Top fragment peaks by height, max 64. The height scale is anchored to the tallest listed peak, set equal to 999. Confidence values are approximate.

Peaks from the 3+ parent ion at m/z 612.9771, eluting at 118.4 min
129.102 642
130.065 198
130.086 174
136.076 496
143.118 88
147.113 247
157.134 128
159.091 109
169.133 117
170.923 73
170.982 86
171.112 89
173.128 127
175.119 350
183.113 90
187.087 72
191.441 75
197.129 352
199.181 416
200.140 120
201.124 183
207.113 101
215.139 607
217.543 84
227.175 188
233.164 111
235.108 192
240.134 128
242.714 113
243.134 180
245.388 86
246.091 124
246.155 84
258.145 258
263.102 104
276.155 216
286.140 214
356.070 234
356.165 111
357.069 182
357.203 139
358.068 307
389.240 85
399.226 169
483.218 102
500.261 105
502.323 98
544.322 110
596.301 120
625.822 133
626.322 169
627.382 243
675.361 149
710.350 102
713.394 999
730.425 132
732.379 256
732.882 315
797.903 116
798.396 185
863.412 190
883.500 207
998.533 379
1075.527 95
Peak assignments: 147.11 = y1 | 276.16 = y2 | 389.24 = y3 | 502.32 = y4 | 625.82 = y10^2 | 675.36 = y11^2 | 732.38 = y12^2 | 797.90 = y13^2 | 243.13 = b2 | 129.10 = y1-H2O | 130.09 = y1-NH3 | 258.15 = y2-H2O | 356.17 = b3-H2O | 215.14 = a2 | 626.32 = y10^2+i | 732.88 = y12^2+i
Top candidate: ELMNVSNRFDELLEK
Estimated probability: 0.99
Formula: C79H129N21O27S
Precursor error: +0.4 ppm
Bonds covered: 8 of 14
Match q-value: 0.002
Organism: Arabidopsis thaliana

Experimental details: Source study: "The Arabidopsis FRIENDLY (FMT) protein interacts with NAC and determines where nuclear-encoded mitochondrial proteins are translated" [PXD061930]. In terms of species, the sample is from Arabidopsis thaliana. Conditions of this sample: material: seedlings; time: 8 days growth, 6 h biotin labelling; medium: liquid medium; extract: streptavidin-purified biotinylated proteins, on-bead trypsin digest. Peptides were produced with trypsin as the protease. What were the spectra measured on? Q Exactive Plus.